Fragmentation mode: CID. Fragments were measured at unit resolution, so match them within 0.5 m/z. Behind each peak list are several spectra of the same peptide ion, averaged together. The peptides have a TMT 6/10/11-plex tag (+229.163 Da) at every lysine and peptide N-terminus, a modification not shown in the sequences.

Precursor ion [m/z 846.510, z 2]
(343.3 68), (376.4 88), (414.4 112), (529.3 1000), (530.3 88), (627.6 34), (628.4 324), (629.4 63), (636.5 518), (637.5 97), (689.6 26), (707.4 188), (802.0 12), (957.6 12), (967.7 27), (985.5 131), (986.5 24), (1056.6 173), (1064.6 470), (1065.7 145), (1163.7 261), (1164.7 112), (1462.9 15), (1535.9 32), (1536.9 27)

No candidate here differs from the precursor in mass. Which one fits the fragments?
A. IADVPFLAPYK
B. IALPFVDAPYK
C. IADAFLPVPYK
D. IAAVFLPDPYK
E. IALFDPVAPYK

A, sequence IADVPFLAPYK. Matched b and y ions stand at 12 for A, 7 for B, 8 for C, 5 for D and 7 for E.

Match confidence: 99%
Matched peaks: 343.3 [b(1)+]; 376.4 [y(1)+]; 414.4 [b(2)+]; 529.3 [b(3)+]; 530.3 [b(3)+ 13C]; 628.4 [b(4)+]; 629.4 [b(4)+ 13C]; 636.5 [y(3)+]; 637.5 [y(3)+ 13C]; 689.6 [y(4)-H2O+]; 707.4 [y(4)+]; 957.6 [a(7)+]; 985.5 [b(7)+]; 986.5 [b(7)+ 13C]; 1056.6 [b(8)+]; 1064.6 [y(7)+]; 1065.7 [y(7)+ 13C]; 1163.7 [y(8)+]; 1164.7 [y(8)+ 13C]